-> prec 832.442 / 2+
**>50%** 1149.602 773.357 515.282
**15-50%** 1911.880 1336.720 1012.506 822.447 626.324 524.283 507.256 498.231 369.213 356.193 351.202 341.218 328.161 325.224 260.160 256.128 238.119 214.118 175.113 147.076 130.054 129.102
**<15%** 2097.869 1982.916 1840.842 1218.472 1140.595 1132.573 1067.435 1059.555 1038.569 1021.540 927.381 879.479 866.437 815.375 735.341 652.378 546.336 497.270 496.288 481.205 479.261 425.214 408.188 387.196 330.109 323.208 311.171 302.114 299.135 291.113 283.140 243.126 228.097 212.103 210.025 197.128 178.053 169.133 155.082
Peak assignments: 147.076: y1; 155.082: internal PG; 169.133: internal PV-CO; 197.128: internal PV; 212.103: internal NP; 214.118: b3; 238.119: internal PGT-H2O; 256.128: internal PGT; 260.160: y2; 283.140: internal QPG; 311.171: internal VNP; 325.224: internal PVK; 328.161: b4; 369.213: internal PGTL; 408.188: b5-NH3; 425.214: b5; 496.288: a6; 497.270: y5-H2O; 498.231: internal PGTNQ; 507.256: b6-NH3; 515.282: y5; 524.283: b6; 652.378: b7; 1012.506: y10; 1021.540: b11; 1132.573: b12-NH3; 1140.595: y11; 1149.602: b12; 1336.720: y13
Proposed sequence: GGVNPVKPGTNQPGTLQ (prob. 99%)
Chemical formula: C71H118N22O24 | Bond coverage: 9 of 16 | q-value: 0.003 | Protein match: Uncharacterized protein (LOC112290072, A0A2K1L8U0) | Observed mass: 1662.869 Da

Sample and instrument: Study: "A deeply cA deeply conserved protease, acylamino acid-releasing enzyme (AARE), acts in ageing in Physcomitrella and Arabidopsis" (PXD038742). Recorded for this sample: organism: Physcomitrella patens. Digest: trypsin. Instrument for these spectra: Q Exactive.